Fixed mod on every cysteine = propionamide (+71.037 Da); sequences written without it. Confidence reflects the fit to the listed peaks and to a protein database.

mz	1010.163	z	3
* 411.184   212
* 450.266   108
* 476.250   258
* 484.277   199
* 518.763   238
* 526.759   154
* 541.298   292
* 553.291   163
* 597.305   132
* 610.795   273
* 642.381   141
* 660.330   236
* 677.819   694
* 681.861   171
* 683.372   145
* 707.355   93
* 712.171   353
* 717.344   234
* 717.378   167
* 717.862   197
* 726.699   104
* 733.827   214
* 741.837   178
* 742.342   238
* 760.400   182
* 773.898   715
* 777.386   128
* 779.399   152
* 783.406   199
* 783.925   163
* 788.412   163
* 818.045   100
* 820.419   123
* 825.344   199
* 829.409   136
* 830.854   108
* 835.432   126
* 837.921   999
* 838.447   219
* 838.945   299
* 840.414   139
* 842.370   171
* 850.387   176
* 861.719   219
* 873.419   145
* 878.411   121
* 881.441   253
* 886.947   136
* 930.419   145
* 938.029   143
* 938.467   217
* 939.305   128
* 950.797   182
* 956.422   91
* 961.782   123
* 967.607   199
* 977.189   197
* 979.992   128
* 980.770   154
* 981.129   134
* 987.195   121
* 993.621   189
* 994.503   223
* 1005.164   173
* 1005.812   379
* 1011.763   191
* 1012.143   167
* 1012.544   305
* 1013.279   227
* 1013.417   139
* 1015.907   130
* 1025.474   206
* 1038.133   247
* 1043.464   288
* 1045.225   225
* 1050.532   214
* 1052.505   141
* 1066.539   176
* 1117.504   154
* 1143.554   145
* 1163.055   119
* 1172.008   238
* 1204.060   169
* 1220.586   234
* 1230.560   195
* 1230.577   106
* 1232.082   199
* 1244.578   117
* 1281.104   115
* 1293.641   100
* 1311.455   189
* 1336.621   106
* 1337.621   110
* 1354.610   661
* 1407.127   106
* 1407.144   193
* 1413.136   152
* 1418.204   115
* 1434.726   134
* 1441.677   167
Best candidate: SPSPTVHASSTPAVNIQPDVSGGWDWHAK
Estimated probability: 90%
Not ruled out: nothing close
Modifications: none
Formula: C134H198N38O43
Matched intensity: 33%
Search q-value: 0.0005
Source protein: Auxilin (DNAJC6, O75061)
Position in protein: 616-644
Precursor neutral mass: 3027.467 Da
What each peak is:
526.759,b11++
541.298,y4
610.795,b13++
660.330,b14++
677.819,y12++
717.344,b15++
741.837,y13++
742.342,y13++ isotope
773.898,b16++
777.386,b8
829.409,b17-NH3++
837.921,b17++
956.422,y8
979.992,y18-H2O++
1025.474,y9-H2O
1043.464,y9
1052.505,b11
1220.586,b13
1230.577,y23++
1244.578,b25++
1336.621,y12-H2O
1337.621,b26++
1354.610,y12
1441.677,b28++

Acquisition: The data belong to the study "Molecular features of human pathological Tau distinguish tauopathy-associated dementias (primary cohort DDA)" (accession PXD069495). The sample was prepared from Homo sapiens. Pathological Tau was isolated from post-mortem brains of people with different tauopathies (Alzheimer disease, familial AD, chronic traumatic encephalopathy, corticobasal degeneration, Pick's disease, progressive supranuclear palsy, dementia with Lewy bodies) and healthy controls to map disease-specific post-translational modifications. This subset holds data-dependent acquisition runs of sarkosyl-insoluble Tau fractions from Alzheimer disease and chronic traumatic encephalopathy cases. Sample conditions: material: cerebral cortex; clinical group: chronic traumatic encephalopathy; extract: sarkosyl-insoluble fraction. Digest: trypsin. Analysis was carried out on timsTOF Pro.